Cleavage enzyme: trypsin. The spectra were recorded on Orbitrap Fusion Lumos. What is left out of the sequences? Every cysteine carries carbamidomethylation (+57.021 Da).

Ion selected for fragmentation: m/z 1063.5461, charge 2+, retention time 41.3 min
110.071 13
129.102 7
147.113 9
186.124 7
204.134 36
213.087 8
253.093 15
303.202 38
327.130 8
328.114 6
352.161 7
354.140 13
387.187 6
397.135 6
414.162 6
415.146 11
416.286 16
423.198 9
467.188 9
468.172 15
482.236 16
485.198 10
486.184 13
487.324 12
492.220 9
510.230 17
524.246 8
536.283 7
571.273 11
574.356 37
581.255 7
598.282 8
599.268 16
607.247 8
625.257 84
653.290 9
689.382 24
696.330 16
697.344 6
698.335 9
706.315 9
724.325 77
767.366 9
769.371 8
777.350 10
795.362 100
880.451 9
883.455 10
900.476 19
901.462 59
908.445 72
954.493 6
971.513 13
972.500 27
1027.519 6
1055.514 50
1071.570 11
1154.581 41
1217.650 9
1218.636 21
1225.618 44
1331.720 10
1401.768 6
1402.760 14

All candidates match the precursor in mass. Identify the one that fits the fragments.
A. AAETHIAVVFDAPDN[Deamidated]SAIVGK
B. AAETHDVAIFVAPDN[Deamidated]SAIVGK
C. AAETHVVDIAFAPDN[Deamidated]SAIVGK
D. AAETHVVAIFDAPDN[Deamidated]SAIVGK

B
b and y ions matched in the spectrum: 12 for A, 22 for B, 12 for C and 12 for D.

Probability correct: 0.99
Ions assigned:
795.36 b8
625.26 b6
724.33 b7
908.45 b9
901.46 y9
1055.51 b10
1225.62 b12
1154.58 b11
303.20 y3
574.36 y6
204.13 y2
972.50 y10
689.38 y7
1218.64 y12
510.23 b5
696.33 a7
416.29 y4
482.24 a5
599.27 int PDN[Deamidated]SAI
253.09 int HD
1402.76 y14
354.14 int THD
110.07 imm H
486.18 int PDN[Deamidated]SA
487.32 y5
1071.57 y11
415.15 int PDN[Deamidated]S
1331.72 y13
777.35 b8-H2O
883.46 y9-H2O
767.37 a8
880.45 a9
706.32 b7-H2O
423.20 int HDVA
492.22 b5-H2O
147.11 y1
607.25 b6-H2O
213.09 int PD
352.16 int HDV
186.12 y2-H2O
129.10 y1-H2O
536.28 y11^2
387.19 int N[Deamidated]SAI
1027.52 a10
328.11 int PDN[Deamidated]
954.49 y10-H2O